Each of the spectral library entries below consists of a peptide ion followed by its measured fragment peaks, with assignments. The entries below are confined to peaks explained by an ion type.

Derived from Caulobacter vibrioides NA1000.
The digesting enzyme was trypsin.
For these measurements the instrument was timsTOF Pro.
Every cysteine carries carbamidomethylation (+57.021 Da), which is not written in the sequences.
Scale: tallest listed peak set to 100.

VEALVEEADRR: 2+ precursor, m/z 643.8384
1286.672 100% <precursor>
970.485 2% <y8-NH3>
856.419 3% <y7-H2O>
775.370 3% <y6>
641.351 1% <b6>
635.328 1% <precursor-NH3++>
634.833 1% <precursor-H2O++>
529.787 6% <y9++>
413.236 3% <b4>
331.220 3% <y2>
300.155 2% <b3>
Confidence in the match: 99%

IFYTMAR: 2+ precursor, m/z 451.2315
788.372 40% <y6>
770.362 3% <y6-H2O>
641.306 100% <y5>
623.294 14% <y5-H2O>
543.225 1% <int FYTM>
478.245 24% <y4>
461.220 2% <y4-NH3>
442.719 2% <precursor-NH3++>
412.190 4% <int FYT>
396.158 3% <int YTM>
378.150 2% <int YTM-H2O>
377.195 8% <y3>
360.170 5% <y3-NH3>
233.168 4% <a2>
Confidence in the match: 99%

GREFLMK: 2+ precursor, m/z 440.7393
880.469 34% <precursor>
734.363 40% <b6>
706.371 43% <a6>
667.354 2% <y5>
603.324 100% <b5>
586.298 4% <b5-NH3>
575.328 71% <a5>
546.302 1% <int REFL>
490.239 60% <b4>
473.214 2% <b4-NH3>
462.245 26% <a4>
391.234 1% <y3>
343.172 13% <b3>
326.144 9% <b3-NH3>
278.152 7% <y2>
Confidence in the match: 98%

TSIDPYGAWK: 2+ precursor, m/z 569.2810
1137.561 2% <precursor>
1036.509 7% <y9>
1018.497 1% <y9-H2O>
949.477 26% <y8>
836.393 54% <y7>
819.366 1% <y7-NH3>
818.384 2% <y7-H2O>
721.367 100% <y6>
624.314 8% <y5>
575.262 5% <int PYGAW>
461.250 10% <y4>
433.171 2% <int DPYG>
417.198 7% <b4>
404.229 3% <y3>
399.187 2% <b4-H2O>
389.181 5% <int PYGA>
333.191 7% <y2>
318.144 3% <int PYG>
316.149 4% <int SID>
284.160 5% <b3-H2O>
229.118 1% <int ID>
Confidence in the match: 99%